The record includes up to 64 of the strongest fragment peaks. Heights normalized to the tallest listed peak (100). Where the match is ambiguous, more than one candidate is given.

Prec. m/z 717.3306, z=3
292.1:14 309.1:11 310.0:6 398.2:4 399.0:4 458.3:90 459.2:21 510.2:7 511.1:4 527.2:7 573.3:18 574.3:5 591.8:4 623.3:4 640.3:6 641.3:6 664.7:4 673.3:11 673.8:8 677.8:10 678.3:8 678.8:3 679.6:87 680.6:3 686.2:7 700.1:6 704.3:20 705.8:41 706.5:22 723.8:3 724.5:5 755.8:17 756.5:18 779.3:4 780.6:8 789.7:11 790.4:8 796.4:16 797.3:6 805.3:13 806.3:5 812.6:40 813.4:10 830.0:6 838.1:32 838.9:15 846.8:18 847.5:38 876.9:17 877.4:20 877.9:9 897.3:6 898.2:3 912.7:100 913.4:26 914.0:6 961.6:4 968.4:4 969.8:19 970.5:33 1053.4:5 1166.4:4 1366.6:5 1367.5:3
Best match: NPDAEIRPWCYTMDPSVR, probability 0.99
PTMs: none
Mass error: -1.0 ppm
Backbone bonds with an ion: 12 of 17
Protein: Apolipoprotein(a) (LPA, P08519)
Protein's organism: Homo sapiens
Order not fixed by the main ion series: P8-C10, P15-R18
Labelled peaks: 309.1 (b3-H2O) | 398.2 (b4) | 458.3 (y4) | 459.2 (y4 isotope) | 510.2 (b5-NH3) | 527.2 (b5) | 573.3 (y5) | 574.3 (y5 isotope) | 591.8 (b10++) | 623.3 (b6-NH3) | 640.3 (b6) | 673.3 (b11++) | 677.8 (y11++) | 679.6 (y17+++) | 704.3 (y6) | 723.8 (b12++) | 755.8 (y12++) | 779.3 (b7-NH3) | 780.6 (b13-H2O++) | 789.7 (b13++) | 796.4 (b7) | 797.3 (b7 isotope) | 805.3 (y7) | 806.3 (y7 isotope) | 812.6 (y13++) | 838.1 (b14-H2O++) | 846.8 (b14++) | 877.4 (y14++) | 912.7 (y15++) | 968.4 (y8) | 969.8 (y16++)

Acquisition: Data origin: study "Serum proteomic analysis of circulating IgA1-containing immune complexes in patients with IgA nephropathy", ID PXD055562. The sample analysed here came from Homo sapiens. Protease used: trypsin. What were the spectra measured on? LTQ Orbitrap Velos. Fragment tolerance: 0.5 m/z.